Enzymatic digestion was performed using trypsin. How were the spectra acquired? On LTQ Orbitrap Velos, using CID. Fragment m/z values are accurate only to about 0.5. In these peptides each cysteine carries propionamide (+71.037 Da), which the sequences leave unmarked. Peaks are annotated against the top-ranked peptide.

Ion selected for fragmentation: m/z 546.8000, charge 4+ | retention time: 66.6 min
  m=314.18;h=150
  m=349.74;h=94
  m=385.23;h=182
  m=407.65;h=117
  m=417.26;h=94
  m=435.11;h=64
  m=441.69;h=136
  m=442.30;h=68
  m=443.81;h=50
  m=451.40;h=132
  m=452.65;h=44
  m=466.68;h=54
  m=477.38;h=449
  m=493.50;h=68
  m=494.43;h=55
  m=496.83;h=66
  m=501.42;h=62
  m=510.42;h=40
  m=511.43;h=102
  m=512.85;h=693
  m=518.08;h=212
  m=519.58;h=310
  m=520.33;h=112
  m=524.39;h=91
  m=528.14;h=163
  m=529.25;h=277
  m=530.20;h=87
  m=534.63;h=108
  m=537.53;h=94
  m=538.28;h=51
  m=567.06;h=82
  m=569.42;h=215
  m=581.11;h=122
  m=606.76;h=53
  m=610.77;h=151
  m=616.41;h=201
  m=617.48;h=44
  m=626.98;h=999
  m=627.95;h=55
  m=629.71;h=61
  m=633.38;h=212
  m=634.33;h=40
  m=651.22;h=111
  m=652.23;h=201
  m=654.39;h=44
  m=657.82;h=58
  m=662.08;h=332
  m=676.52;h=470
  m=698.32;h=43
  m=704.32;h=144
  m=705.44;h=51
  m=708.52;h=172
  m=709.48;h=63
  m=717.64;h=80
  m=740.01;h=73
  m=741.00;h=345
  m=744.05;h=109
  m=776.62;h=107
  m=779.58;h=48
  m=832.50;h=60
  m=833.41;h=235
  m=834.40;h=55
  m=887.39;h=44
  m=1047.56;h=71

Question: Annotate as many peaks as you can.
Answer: 314.18 [y5^2+], 698.32 [y6 +A], 349.74 [y6^2+], 385.23 [y7^2+ +A], 441.69 [y8^2+ +L], 477.38 [y9^2+ +A], 512.85 [y10^2+ +A], 569.42 [y11^2+ +I], 626.98 [y12^2+ +D], 676.52 [y13^2+ +V], 451.40 [y13^3+], 741.00 [y14^2+ +E], 776.62 [y15^2+ +A], 518.08 [y15^3+], 633.38 [b5], 704.32 [b6 +A], 833.41 [b7 +E], 417.26 [b7^2+], 466.68 [b8^2+ +V], 1047.56 [b9 +D], 524.39 [b9^2+], 581.11 [b10^2+ +I], 652.23 [b12^2+ +AA], 708.52 [b13^2+ +L], 744.05 [b14^2+ +A], 779.58 [b15^2+ +A], 616.41 [b11^2+ or b5-17], 634.33 [b5 M+1], 705.44 [b6 M+1], 834.40 [b7 M+1]

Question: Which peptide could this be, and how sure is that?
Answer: KDIYLAEVDIAALAAPAHFR
Probability: 99%

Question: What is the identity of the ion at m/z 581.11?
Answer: m/z 581.11 is labelled b10^2+, which refers to the first 10 residues (KDIYLAEVDI), charge 2+.